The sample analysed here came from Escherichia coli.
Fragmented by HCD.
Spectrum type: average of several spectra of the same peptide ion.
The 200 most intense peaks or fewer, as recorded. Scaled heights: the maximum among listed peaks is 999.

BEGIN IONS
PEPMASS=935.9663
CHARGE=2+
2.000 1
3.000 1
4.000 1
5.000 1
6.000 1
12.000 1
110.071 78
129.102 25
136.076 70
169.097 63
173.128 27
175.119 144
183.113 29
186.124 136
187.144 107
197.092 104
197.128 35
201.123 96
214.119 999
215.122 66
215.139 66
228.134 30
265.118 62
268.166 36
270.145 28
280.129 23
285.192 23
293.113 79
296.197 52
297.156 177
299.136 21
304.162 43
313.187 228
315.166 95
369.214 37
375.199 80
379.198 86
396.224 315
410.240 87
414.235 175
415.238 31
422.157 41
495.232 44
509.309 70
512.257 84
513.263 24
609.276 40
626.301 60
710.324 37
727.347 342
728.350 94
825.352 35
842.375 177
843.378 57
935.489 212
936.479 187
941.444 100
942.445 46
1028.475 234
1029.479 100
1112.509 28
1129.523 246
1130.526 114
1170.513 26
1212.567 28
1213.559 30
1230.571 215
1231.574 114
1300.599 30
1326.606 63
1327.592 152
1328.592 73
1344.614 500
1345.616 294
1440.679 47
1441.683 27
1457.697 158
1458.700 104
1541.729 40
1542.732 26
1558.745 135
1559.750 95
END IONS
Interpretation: VNVTINTTSVDTNHAER
Match confidence: 0.99
Matched intensity: 86%
Protein's organism: Escherichia coli
Residues the ladder does not order: V1-N2
Marked peaks: 110.071 immonium H | 173.128 int. VT-CO | 175.119 y1 | 183.113 int. VT-H2O | 186.124 a2 | 187.144 int. TI-CO | 197.092 b2-NH3 | 197.128 int. TI-H2O | 201.123 int. VT | 214.119 b2 | 215.122 b2 13C | 215.139 int. TI | 228.134 int. IN | 285.192 a3 | 297.156 int. NVT-H2O | 304.162 y2 | 313.187 b3 | 315.166 int. NVT | 375.199 y3 | 396.224 b4-H2O | 414.235 b4 | 415.238 b4 13C | 495.232 y4-NH3 | 509.309 b5-H2O | 512.257 y4 | 513.263 y4 13C | 609.276 y5-NH3 | 626.301 y5 | 710.324 y6-NH3 | 727.347 y6 | 728.350 y6 13C | 825.352 y7-NH3 | 842.375 y7 | 843.378 y7 13C | 941.444 y8 | 942.445 y8 13C | 1028.475 y9 | 1029.479 y9 13C | 1129.523 y10 | 1130.526 y10 13C | 1212.567 y11-H2O | 1213.559 y11-H2O 13C | 1230.571 y11 | 1231.574 y11 13C | 1326.606 y12-H2O | 1327.592 y12-NH3 | 1328.592 y12-NH3 13C | 1344.614 y12 | 1345.616 y12 13C | 1440.679 y13-NH3 | 1441.683 y13-NH3 13C | 1457.697 y13 | 1458.700 y13 13C | 1541.729 y14-NH3 | 1542.732 y14-NH3 13C | 1558.745 y14 | 1559.750 y14 13C